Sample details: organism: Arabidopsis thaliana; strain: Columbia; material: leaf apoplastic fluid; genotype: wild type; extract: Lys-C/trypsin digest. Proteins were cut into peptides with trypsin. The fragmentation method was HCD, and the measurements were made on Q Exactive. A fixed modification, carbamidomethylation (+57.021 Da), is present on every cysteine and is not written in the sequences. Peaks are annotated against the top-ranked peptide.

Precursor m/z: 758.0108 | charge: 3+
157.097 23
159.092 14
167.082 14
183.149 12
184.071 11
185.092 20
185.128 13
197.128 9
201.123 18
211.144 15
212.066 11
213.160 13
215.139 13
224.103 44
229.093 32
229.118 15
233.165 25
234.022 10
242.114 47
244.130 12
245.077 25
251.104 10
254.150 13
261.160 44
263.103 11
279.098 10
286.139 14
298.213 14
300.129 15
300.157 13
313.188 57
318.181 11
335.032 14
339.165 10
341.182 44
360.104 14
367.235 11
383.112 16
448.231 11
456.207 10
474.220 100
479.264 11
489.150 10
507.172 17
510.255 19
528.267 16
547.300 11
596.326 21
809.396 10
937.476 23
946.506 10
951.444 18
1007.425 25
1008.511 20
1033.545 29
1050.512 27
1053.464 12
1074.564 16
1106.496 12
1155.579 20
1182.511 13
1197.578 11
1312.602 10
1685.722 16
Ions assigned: b2-NH3 (212.07); internal-PSG-H2O (224.10); b2 (229.09); internal-PSG (242.11); internal-SGV (244.13); b3 (300.13); internal-NVV (313.19); internal-PSGV (341.18); internal-DED (360.10); internal-PHNV (448.23); y5-H2O (456.21); y5 (474.22); internal-DEDE (489.15); internal-FDED (507.17); internal-PHNVV (547.30); b9 (951.44); b10 (1050.51); b11 (1197.58); b12 (1312.60); b15 (1685.72)
Best match: NNAGFPHNVVFDEDEIPSGVD [0.90]
Modifications: none; Chemical formula: C99H142N26O36; Monoisotopic mass: 2271.0080 Da; Error: +1.1 ppm; Bond coverage: 8 of 20; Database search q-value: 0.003; Specificity: one end was not made by the enzyme; Order not shown by the fragments: G4-V9, E13-E15, P17-D21